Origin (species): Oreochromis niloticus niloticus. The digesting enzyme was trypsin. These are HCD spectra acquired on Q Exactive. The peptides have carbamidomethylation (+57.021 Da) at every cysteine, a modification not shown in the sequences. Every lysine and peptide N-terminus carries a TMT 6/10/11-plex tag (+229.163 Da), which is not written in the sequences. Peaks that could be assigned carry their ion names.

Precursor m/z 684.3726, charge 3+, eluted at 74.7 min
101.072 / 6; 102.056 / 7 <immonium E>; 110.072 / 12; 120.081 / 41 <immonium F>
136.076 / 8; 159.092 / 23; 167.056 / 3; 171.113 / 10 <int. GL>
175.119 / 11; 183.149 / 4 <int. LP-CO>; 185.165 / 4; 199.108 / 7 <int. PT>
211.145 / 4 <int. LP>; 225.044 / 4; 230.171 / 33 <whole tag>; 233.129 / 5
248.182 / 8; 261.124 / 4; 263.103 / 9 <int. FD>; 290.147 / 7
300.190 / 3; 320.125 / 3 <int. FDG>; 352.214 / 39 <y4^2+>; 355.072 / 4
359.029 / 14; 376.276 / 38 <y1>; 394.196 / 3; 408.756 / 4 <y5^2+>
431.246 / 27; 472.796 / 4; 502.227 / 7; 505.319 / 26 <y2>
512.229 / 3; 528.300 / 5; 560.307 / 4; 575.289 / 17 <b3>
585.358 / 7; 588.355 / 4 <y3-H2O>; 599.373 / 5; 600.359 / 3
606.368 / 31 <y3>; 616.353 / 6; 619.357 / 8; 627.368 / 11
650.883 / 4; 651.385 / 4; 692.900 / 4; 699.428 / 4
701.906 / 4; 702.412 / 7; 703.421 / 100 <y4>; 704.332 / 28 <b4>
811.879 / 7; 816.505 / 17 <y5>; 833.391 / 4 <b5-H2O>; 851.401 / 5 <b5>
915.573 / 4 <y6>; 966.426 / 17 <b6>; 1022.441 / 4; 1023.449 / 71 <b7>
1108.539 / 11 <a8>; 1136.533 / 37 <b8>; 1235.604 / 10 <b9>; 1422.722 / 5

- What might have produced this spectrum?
  ETDEFDGLVLPTEK 99%

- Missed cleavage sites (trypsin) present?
  None present.

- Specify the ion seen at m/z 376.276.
  m/z 376.276 is y1: the last residue (K), charge 1+.